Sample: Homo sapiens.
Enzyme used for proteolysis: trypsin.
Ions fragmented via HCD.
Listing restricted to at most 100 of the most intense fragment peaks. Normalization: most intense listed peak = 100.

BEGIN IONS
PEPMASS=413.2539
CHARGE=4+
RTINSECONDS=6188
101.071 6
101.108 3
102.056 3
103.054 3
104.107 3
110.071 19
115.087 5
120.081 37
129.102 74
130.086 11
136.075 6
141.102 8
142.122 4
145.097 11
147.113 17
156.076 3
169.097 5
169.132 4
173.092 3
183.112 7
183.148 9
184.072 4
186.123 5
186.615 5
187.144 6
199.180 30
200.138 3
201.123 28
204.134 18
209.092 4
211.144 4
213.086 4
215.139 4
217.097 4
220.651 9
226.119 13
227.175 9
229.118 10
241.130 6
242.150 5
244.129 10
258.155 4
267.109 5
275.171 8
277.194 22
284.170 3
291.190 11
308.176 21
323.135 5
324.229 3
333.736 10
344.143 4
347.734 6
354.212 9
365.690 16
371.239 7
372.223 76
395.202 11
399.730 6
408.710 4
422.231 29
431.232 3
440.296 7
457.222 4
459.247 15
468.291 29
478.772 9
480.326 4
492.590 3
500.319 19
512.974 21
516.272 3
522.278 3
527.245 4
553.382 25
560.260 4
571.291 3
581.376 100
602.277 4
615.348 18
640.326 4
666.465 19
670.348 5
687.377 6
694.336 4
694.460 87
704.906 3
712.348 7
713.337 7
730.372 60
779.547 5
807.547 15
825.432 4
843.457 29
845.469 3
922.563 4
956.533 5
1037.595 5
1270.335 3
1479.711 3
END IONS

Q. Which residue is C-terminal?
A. Lysine, i.e. K.

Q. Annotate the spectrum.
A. 101.11 is K immonium, 129.10 is y1-H2O, 130.09 is y1-NH3, 141.10 is internal-PA-CO, 147.11 is y1, 169.10 is internal-PA, 183.15 is internal-PL-CO, 186.12 is b3++, 186.62 is y4++, 187.14 is a2, 199.18 is internal-LL-CO, 201.12 is internal-LN[+0.9840]-CO, 204.13 is y2, 211.14 is internal-PL, 215.14 is b2, 226.12 is internal-PAG, 227.18 is internal-LL, 229.12 is internal-LN[+0.9840], 242.15 is y5-NH3++, 244.13 is y7+++, 258.16 is internal-TR, 275.17 is y3, 291.19 is b5++, 308.18 is y6++, 324.23 is internal-PLL, 344.14 is internal-LN[+0.9840]D, 347.73 is b6++, 354.21 is b3-NH3, 365.69 is y7++, 371.24 is b3, 372.22 is y4, 422.23 is y8++, 440.30 is a4, 468.29 is b4, 478.77 is y9++, 480.33 is internal-RPLL, 500.32 is y5, 512.97 is y14+++, 553.38 is a5, 581.38 is b5, 615.35 is y6, 666.47 is a6, 694.46 is b6, 730.37 is y7, 779.55 is a7, 807.55 is b7, 843.46 is y8, 956.53 is y9

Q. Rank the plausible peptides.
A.
  ITRPLLLLN[+0.9840]DKPAGK | high

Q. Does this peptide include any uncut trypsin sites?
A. There are none.

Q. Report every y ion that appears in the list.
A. y1, y2, y3, y4, y5, y6, y7, y8, y9 and y14.

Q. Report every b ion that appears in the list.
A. b2, b3, b4, b5, b6 and b7.

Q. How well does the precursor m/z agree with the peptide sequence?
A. Since the calculated m/z is 413.2542, the error works out to -0.7 ppm.